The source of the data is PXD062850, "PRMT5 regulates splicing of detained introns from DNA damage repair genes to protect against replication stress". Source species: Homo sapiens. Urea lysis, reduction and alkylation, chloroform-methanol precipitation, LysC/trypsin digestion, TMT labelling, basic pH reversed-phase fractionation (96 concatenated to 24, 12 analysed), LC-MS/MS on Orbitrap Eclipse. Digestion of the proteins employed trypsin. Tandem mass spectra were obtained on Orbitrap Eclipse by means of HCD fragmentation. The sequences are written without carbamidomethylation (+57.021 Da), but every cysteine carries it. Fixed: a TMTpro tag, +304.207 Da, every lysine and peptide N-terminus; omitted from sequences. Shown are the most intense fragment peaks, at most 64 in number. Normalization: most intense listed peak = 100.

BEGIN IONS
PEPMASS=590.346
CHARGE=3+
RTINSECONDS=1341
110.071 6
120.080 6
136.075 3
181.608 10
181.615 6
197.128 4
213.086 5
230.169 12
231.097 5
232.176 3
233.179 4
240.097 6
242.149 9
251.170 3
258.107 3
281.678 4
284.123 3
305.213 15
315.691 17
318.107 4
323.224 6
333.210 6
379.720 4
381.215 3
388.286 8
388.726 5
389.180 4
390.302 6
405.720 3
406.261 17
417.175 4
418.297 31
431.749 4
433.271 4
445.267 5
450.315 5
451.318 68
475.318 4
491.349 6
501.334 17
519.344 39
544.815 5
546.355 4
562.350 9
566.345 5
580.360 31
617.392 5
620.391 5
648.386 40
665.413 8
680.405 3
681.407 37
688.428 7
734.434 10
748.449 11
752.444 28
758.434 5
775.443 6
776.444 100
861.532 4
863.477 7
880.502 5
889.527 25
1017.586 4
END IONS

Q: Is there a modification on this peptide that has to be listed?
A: No, none to report.

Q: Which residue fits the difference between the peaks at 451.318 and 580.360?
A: The distance between the peaks is 129.042, which fits the residue mass of glutamate (E), 129.043.

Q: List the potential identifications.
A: LTEQLQATEK (confident, 99%)

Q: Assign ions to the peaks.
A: 213.086 = int(TE-H2O), 231.097 = int(TE), 240.097 = int(EQ-H2O), 242.149 = int(QL), 258.107 = int(EQ), 281.678 = y2-H2O++, 305.213 = tag ion, 390.302 = a1, 418.297 = b1, 431.749 = y5-H2O++, 451.318 = y1, 491.349 = a2, 501.334 = b2-H2O, 519.344 = b2, 562.350 = y2-H2O, 580.360 = y2, 620.391 = a3, 648.386 = b3, 681.407 = y3, 734.434 = y4-H2O, 748.449 = a4, 752.444 = y4, 758.434 = b4-H2O, 776.444 = b4, 861.532 = a5, 863.477 = y5-NH3, 880.502 = y5, 889.527 = b5, 1017.586 = b6